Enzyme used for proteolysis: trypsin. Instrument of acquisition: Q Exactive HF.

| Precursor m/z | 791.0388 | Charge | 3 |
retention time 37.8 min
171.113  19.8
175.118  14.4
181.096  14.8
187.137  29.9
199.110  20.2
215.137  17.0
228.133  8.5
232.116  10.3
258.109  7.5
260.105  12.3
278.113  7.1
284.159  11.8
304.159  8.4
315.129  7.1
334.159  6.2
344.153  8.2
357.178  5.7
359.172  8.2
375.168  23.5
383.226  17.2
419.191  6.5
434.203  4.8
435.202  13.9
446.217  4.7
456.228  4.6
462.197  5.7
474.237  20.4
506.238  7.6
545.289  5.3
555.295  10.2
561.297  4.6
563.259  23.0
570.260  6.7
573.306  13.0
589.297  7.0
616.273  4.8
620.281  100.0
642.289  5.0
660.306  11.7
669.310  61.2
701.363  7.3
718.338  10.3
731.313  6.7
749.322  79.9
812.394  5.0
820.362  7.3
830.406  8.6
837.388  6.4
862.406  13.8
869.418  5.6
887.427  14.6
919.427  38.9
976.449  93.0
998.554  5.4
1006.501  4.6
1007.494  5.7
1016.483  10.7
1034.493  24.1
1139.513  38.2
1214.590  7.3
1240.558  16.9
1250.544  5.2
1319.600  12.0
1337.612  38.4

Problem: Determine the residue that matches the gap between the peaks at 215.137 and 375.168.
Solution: The spacing of 160.031 matches cysteine (C) with carbamidomethylation, whose residue mass is 160.031.

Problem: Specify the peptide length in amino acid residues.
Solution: Residue count: 22.

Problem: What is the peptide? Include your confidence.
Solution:
1) TLC[Carbamidomethyl]VVQEGFPTYGGLEGGAMER (confidence 0.99)

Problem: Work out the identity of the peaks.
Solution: 171.11 -> internal GL, 175.12 -> y1, 215.14 -> b2, 228.13 -> internal VQ, 258.11 -> internal QE, 260.11 -> internal C[Carbamidomethyl]V, 278.11 -> internal YGG, 304.16 -> y2, 315.13 -> internal QEG, 357.18 -> internal VQE, 359.17 -> internal C[Carbamidomethyl]VV, 375.17 -> b3, 419.19 -> internal PTYG, 435.20 -> y3, 456.23 -> b4-18, 462.20 -> internal QEGF, 474.24 -> b4, 506.24 -> y4, 555.30 -> b5-18, 563.26 -> y5, 570.26 -> y11(2+), 573.31 -> b5, 589.30 -> internal PTYGGL, 620.28 -> y6, 660.31 -> y13-18(2+), 669.31 -> y13(2+), 701.36 -> b6, 731.31 -> y7-18, 749.32 -> y7, 812.39 -> b7-18, 830.41 -> b7, 862.41 -> y8, 869.42 -> b8-18, 887.43 -> b8, 919.43 -> y9, 976.45 -> y10, 1006.50 -> a9, 1016.48 -> b9-18, 1034.49 -> b9, 1139.51 -> y11, 1214.59 -> b11-18, 1240.56 -> y12, 1319.60 -> y13-18, 1337.61 -> y13

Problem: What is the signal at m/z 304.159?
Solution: The peak at m/z 304.159 belongs to y2, i.e. the last 2 residues (ER), charge 1+.

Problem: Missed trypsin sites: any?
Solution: Missed sites: 0.

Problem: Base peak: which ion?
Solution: The peak at m/z 620.281 belongs to y6, i.e. the last 6 residues (GGAMER), charge 1+.